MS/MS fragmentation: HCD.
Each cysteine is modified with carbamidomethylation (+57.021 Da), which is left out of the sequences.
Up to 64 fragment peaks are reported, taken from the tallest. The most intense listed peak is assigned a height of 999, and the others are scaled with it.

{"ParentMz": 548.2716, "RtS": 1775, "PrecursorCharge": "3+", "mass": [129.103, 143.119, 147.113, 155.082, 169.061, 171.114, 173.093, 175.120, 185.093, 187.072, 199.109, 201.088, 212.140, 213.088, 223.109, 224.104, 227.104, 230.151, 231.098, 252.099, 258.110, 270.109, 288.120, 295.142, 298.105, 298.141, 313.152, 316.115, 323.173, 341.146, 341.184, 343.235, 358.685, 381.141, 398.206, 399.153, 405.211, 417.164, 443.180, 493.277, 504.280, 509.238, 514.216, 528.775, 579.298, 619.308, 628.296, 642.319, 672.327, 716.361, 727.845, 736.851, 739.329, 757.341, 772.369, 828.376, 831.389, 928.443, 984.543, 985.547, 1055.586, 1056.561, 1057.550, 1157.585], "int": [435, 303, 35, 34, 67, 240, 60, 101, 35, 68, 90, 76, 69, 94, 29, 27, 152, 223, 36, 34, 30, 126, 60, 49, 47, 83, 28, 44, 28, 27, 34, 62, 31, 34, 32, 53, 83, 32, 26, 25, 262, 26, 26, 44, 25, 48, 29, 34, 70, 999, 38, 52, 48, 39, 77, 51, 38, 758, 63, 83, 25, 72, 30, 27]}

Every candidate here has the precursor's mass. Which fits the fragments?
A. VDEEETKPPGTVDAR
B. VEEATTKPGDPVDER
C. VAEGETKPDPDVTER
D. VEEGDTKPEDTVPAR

Answer: C

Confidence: 0.99
Fragment matches: 143.12 a_2, 169.06 EG-H2O internal, 171.11 b_2, 173.09 AE-CO internal, 175.12 y_1, 185.09 PD-CO internal, 187.07 EG internal, 201.09 AE internal, 212.14 TK-H2O internal, 213.09 PD internal, 230.15 TK internal, 231.10 ET internal, 258.11 AEG internal, 270.11 GET-H2O internal, 288.12 GET internal, 298.11 EGE-H2O internal, 316.12 EGE internal, 341.18 KPD internal, 358.69 y_6^2, 405.21 y_3, 417.16 EGET internal, 504.28 y_4, 528.78 y_9^2, 579.30 y_10^2, 619.31 y_5, 672.33 y_12^2, 716.36 y_6, 727.85 y_13-H2O^2, 736.85 y_13^2, 772.37 y_14^2, 831.39 y_7, 928.44 y_8, 1157.59 y_10